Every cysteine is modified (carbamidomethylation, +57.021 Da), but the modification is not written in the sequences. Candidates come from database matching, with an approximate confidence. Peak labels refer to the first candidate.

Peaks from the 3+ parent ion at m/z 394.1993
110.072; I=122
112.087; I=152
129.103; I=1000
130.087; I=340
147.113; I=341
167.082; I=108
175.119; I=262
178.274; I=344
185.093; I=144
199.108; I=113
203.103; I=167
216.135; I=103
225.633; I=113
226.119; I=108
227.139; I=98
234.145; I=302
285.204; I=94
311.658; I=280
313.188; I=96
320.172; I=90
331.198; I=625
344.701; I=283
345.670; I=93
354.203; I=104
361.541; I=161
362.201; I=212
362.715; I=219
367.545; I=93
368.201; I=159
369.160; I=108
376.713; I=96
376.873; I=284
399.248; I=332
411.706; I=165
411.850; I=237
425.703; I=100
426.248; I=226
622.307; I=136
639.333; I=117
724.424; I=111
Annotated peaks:
147.113  y1
234.145  y2
331.198  y3
399.248  b4
369.160  b7^2
425.703  b8^2
129.103  y1-18
130.087  y1-17
216.135  y2-18
313.188  y3-18
639.333  b7-98
320.172  b7-98^2
376.713  b8-98^2
361.541  p-98^3
112.087  R-17 immonium
Possible sequences:
#1 GGRKS[Phospho]GNLPSK	99%
Modified residues: phosphorylation on S5
Calculated mass: 1179.5761 Da
Error: -0.1 ppm
Explained intensity: 48%
Order not shown by the fragments: G1-K4, S5-N7

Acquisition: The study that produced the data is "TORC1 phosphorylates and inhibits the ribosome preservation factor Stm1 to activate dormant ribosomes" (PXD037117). Organisms in this study: Saccharomyces cerevisiae and Homo sapiens. Sample details: extract: phosphopeptides (Fe(III)-IMAC enrichment). Measurements were performed with Orbitrap Fusion Lumos as the instrument.